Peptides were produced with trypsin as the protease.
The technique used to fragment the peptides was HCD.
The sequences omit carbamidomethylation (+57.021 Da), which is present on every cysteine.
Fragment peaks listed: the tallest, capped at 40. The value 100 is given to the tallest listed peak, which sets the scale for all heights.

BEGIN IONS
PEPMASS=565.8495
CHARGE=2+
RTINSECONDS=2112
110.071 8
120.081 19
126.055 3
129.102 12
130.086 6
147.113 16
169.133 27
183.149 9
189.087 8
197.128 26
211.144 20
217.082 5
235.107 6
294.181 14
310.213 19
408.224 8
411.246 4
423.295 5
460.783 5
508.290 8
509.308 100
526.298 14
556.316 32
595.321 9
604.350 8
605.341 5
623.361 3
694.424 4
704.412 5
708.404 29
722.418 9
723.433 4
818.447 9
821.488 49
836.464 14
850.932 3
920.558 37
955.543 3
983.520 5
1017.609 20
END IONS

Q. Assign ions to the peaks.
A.
129.102,y1-18
130.086,y1-17
147.113,y1
169.133,internal PV-28
183.149,a2
197.128,internal PV
211.144,b2
310.213,b3
411.246,y6(2+)
423.295,b4
460.783,y7(2+)
509.308,y8(2+)
595.321,y4
708.404,y5
821.488,y6
920.558,y7
1017.609,y8

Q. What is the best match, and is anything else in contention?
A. IPVIIERYK
Estimated confidence: 0.99